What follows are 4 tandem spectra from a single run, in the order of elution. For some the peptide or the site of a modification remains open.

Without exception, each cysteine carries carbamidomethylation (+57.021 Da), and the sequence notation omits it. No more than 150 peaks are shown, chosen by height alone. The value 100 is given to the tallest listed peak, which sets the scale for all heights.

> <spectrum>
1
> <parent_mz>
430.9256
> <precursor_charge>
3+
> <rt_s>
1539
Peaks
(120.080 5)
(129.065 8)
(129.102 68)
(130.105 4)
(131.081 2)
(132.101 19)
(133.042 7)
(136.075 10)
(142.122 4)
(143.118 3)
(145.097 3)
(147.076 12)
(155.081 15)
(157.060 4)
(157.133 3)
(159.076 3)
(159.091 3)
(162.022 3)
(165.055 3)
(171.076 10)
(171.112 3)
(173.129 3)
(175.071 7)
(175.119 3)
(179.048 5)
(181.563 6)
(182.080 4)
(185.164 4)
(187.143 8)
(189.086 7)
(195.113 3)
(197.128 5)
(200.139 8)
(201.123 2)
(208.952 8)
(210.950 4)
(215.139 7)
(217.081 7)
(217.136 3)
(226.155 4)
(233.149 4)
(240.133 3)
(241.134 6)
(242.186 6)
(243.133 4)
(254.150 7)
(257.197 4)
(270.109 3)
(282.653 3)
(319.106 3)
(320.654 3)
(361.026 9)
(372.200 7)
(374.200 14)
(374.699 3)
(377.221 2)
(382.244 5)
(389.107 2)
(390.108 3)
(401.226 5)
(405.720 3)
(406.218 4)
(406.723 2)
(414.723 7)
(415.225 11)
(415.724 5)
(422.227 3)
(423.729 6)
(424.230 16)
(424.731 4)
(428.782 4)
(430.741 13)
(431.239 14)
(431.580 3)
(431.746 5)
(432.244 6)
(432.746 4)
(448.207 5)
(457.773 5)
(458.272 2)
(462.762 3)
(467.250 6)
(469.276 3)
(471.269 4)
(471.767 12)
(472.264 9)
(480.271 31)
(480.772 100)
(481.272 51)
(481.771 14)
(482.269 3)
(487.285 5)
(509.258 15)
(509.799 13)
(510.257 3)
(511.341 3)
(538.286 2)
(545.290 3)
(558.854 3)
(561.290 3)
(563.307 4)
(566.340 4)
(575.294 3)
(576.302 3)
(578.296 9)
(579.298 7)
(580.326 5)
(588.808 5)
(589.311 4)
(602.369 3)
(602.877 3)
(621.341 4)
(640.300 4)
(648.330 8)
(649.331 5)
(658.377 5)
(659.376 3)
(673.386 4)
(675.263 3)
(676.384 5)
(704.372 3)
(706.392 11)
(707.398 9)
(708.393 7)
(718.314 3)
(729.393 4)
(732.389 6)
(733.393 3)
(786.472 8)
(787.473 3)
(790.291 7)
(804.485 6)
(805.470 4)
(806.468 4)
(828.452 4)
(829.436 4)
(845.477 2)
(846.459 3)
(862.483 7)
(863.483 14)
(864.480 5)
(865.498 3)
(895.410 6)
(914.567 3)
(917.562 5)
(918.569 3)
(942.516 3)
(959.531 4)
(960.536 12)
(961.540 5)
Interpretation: SSAKIKLKSSEL
Confidence in the match: 0.90
Theoretical neutral mass: 1289.7555 Da | From protein: RNA-binding protein Raly (RALY, Q9UKM9)
What each peak is: 132.101 -> y1, 147.076 -> a2, 157.060 -> b2-H2O, 175.071 -> b2, 243.133 -> y2-H2O, 374.200 -> b4, 428.782 -> b8(2+), 469.276 -> b5-H2O, 487.285 -> b5, 545.290 -> y5-H2O, 558.854 -> y10(2+), 602.369 -> y11(2+), 658.377 -> y6-H2O, 659.376 -> y6-H2O isotope, 676.384 -> y6, 786.472 -> y7-H2O, 787.473 -> y7-H2O isotope, 804.485 -> y7, 917.562 -> y8, 918.569 -> y8 isotope

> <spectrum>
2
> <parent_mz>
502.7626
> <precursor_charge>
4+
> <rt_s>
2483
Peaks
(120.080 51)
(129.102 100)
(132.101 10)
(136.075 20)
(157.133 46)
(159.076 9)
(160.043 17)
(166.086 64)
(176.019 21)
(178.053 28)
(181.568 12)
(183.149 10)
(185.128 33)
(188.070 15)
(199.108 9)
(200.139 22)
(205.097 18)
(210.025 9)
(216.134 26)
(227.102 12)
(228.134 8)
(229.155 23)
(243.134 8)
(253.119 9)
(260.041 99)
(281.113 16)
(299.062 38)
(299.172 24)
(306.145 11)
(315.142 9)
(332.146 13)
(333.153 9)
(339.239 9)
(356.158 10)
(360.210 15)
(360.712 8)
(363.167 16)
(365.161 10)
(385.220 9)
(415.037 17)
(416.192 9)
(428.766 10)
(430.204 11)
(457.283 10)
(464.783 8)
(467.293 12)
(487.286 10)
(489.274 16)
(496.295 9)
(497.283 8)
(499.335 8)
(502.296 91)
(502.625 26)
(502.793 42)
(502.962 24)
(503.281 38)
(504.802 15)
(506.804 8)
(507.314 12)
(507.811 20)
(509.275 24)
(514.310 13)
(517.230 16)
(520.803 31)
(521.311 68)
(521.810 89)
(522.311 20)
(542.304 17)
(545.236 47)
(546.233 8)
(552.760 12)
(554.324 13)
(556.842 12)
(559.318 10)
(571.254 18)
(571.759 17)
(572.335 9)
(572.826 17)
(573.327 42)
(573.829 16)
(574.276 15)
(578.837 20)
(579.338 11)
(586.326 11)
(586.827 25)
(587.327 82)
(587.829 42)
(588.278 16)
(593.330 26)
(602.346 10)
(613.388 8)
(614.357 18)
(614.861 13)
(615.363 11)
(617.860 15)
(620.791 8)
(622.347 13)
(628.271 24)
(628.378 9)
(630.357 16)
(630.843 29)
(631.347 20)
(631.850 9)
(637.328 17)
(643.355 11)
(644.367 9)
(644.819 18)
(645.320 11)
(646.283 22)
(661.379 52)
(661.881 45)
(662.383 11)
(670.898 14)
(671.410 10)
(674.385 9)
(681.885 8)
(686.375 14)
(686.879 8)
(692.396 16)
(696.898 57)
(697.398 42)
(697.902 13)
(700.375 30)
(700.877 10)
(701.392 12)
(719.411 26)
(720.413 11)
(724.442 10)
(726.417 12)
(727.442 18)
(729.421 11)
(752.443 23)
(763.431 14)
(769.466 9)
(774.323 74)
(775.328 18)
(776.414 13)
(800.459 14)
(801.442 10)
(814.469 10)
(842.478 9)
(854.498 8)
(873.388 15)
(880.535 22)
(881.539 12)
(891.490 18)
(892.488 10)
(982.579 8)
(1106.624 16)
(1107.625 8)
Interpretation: DSRGETTGSGRAIPIKQSF at M+1
Confidence in the match: 0.99
Theoretical neutral mass: 2006.0181 Da | From protein: Arf-GAP with GTPase, ANK repeat and PH domain-containing protein 2 (AGAP2, Q99490)
What each peak is: 120.080 -> Imm-F, 166.086 -> y1, 253.119 -> y2, 332.146 -> internal ETT, 339.239 -> internal PIK, 360.210 -> y6(2+), 360.712 -> y6(2+) isotope, 363.167 -> y3-H2O, 365.161 -> b7-H2O(2+), 416.192 -> b4, 430.204 -> internal SRGE, 457.283 -> internal IKQS, 509.275 -> y4, 521.311 -> y9-H2O(2+), 521.810 -> y9-NH3(2+), 522.311 -> y9-NH3(2+) isotope, 545.236 -> b5, 552.760 -> b11(2+), 588.278 -> b12(2+), 602.346 -> y11(2+), 628.271 -> b6-H2O, 644.819 -> b13(2+), 645.320 -> b13(2+) isotope, 646.283 -> b6, 701.392 -> y6-H2O, 719.411 -> y6, 720.413 -> y6 isotope

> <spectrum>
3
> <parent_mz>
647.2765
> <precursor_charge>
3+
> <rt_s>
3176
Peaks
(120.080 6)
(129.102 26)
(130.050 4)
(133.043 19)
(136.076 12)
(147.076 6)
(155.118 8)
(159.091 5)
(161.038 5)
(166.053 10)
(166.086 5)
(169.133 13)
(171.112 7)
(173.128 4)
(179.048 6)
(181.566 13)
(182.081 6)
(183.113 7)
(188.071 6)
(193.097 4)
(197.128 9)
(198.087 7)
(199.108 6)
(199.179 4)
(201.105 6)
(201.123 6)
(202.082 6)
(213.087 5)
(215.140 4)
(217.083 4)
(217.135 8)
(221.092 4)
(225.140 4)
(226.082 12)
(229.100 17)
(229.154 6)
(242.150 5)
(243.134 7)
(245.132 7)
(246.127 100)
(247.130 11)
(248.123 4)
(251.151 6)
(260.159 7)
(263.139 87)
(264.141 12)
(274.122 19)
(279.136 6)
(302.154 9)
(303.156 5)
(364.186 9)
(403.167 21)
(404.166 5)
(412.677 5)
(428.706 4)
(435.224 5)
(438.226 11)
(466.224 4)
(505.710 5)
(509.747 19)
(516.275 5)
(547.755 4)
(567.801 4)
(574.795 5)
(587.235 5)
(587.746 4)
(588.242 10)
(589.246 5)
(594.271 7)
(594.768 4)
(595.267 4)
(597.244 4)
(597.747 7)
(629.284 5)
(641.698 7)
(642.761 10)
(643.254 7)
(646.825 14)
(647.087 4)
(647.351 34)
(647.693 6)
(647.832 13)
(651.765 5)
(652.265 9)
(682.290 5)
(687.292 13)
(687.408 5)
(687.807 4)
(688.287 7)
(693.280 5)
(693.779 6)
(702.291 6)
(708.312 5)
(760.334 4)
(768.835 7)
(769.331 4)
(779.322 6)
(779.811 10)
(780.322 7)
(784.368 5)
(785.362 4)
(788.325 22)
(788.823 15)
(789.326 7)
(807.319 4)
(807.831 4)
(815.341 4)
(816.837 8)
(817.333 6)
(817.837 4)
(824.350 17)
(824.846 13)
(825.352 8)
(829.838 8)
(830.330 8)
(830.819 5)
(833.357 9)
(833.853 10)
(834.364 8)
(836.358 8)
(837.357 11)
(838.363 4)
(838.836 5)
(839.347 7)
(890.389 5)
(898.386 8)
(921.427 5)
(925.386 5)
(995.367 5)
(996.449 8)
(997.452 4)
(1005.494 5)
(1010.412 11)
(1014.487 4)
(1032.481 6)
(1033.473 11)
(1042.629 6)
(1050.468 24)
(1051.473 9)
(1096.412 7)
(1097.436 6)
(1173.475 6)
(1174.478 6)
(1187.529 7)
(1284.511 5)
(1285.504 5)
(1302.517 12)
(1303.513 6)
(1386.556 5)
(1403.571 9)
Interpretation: CLEYGEHGCRTPDTPF at M+1
Confidence in the match: 0.99
Theoretical neutral mass: 1937.8036 Da | From protein: Glutathione S-transferase LANCL1 (LANCL1, O43813)
What each peak is: 120.080 -> Imm-F, 133.043 -> a1, 136.076 -> Imm-Y, 166.086 -> y1, 171.112 -> internal TP-CO, 193.097 -> internal YG-CO, 199.108 -> internal TP, 213.087 -> internal PD, 215.140 -> internal LE-CO, 217.083 -> internal DT, 221.092 -> internal YG, 243.134 -> internal LE, 246.127 -> a2, 247.130 -> a2 isotope, 263.139 -> y2, 264.141 -> y2 isotope, 274.122 -> b2, 364.186 -> y3, 403.167 -> b3, 594.271 -> y10(2+), 594.768 -> y10(2+) isotope, 595.267 -> y10(2+) 2nd isotope, 682.290 -> b11(2+), 687.292 -> y12(2+), 768.835 -> y13(2+), 769.331 -> y13(2+) isotope, 779.322 -> b13-H2O(2+), 779.811 -> b13-NH3(2+), 788.325 -> b13(2+), 788.823 -> b13(2+) isotope, 789.326 -> b13(2+) 2nd isotope, 824.350 -> y14-H2O(2+), 824.846 -> y14-H2O(2+) isotope, 825.352 -> y14-H2O(2+) 2nd isotope, 829.838 -> b14-H2O(2+), 833.357 -> y14(2+), 833.853 -> y14(2+) isotope, 838.836 -> b14(2+), 1050.468 -> y9, 1051.473 -> y9 isotope, 1187.529 -> y10

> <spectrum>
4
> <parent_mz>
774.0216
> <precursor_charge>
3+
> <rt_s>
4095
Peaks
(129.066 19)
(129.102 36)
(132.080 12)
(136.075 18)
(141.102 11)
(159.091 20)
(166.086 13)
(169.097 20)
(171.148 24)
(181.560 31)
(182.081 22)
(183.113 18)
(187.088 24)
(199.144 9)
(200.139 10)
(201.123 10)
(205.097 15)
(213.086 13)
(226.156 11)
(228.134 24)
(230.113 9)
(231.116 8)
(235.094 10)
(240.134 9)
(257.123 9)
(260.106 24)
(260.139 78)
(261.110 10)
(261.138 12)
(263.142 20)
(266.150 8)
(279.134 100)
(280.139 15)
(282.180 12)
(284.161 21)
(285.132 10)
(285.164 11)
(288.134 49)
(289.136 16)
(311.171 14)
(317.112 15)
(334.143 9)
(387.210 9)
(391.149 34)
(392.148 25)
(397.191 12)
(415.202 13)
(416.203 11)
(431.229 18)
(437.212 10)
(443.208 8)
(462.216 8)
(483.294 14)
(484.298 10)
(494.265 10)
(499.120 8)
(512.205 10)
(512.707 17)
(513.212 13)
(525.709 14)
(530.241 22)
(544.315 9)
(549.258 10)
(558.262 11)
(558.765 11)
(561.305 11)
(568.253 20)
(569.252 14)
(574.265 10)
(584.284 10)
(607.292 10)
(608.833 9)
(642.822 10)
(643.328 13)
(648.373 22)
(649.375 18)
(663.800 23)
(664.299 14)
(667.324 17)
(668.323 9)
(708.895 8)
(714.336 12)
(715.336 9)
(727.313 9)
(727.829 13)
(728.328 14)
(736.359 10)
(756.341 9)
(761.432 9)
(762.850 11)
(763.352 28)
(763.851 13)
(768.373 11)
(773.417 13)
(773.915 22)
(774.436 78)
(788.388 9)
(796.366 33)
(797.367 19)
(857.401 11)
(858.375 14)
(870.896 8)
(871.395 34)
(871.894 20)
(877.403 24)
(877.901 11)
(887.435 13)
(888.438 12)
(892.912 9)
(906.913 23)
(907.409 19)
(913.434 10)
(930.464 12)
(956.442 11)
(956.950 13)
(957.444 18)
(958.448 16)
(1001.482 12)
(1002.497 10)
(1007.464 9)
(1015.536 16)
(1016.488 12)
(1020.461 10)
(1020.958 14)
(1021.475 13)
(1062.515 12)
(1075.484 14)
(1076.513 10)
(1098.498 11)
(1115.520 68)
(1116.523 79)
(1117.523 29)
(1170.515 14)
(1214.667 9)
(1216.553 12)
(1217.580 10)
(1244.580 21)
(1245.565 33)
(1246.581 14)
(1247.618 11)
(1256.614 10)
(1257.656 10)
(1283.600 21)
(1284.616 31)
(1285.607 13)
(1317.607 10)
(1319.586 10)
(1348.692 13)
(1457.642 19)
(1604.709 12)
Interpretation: TWVERSQNGGEPDFHAVEPY at M+2
Confidence in the match: 0.80
Could also be: TWVERSQN[Deamidated]GGEPDFHAVEPY at M+1 (confidence 0.05)
The 1 Da shift has two readings: isotope or deamidation.
From protein: Signal transducer and activator of transcription 1-alpha/beta (STAT1, P42224)
What each peak is under the best match: 136.075 -> Imm-Y, 159.091 -> Imm-W, 182.081 -> y1, 260.139 -> a2, 279.134 -> y2, 280.139 -> y2 isotope, 288.134 -> b2, 289.136 -> b2 isotope, 437.212 -> internal HAVE, 549.258 -> b10-H2O(2+), 558.262 -> b10(2+), 558.765 -> b10(2+) isotope, 568.253 -> internal PDFHA, 569.252 -> internal PDFHA isotope, 667.324 -> internal PDFHAV, 668.323 -> internal PDFHAV isotope, 870.896 -> b15(2+), 871.395 -> b15(2+) isotope, 871.894 -> b15(2+) 2nd isotope, 887.435 -> b7, 888.438 -> b7 isotope, 1001.482 -> b8, 1020.461 -> b18(2+), 1020.958 -> b18(2+) isotope, 1098.498 -> b10-NH3, 1115.520 -> b10, 1116.523 -> b10 isotope, 1117.523 -> b10 2nd isotope

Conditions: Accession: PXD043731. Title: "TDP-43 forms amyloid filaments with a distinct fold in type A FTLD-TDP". The sample was prepared from Homo sapiens. Proteolytic enzyme: chymotrypsin. Spectra were acquired by HCD fragmentation; the instrument was Orbitrap Eclipse.